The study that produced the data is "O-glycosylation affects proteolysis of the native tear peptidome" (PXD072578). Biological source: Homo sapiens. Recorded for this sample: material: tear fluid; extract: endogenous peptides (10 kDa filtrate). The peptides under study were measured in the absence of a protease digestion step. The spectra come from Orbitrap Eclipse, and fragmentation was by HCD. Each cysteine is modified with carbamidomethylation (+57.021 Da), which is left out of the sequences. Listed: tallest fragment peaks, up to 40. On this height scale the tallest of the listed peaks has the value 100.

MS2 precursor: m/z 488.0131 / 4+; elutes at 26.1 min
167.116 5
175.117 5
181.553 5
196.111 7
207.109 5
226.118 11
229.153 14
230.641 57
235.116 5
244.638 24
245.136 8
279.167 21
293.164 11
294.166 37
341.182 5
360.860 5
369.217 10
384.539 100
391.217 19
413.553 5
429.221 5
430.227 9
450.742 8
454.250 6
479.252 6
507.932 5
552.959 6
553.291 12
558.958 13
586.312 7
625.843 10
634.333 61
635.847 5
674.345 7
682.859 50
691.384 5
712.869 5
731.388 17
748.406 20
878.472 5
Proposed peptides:
1. RHPPPPPFQNQQRPPR 90%
Elemental formula: C87H133N31O21 | Calculated mass: 1948.0292 Da | Backbone bonds with an ion: 8 of 15 | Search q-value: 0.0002 | Order not shown by the fragments: R1-H2, P7-Q12
Identified fragments:
167.116 5 unassigned
175.117 5 y1
181.553 5 unassigned
196.111 7 b3²⁺
207.109 5 unassigned
226.118 11 unassigned
229.153 14 unassigned
230.641 57 unassigned
235.116 5 unassigned
244.638 24 b4²⁺
245.136 8 unassigned
279.167 21 unassigned
293.164 11 b5²⁺
294.166 37 b2
341.182 5 unassigned
360.860 5 unassigned
369.217 10 y3
384.539 100 unassigned
391.217 19 b3
413.553 5 unassigned
429.221 5 HPPP internal
430.227 9 unassigned
450.742 8 unassigned
454.250 6 unassigned
479.252 6 unassigned
507.932 5 unassigned
552.959 6 unassigned
553.291 12 unassigned
558.958 13 unassigned
586.312 7 unassigned
625.843 10 unassigned
634.333 61 y10²⁺
635.847 5 unassigned
674.345 7 y11-NH3²⁺
682.859 50 y11²⁺
691.384 5 unassigned
712.869 5 b12²⁺
731.388 17 y12²⁺
748.406 20 unassigned
878.472 5 unassigned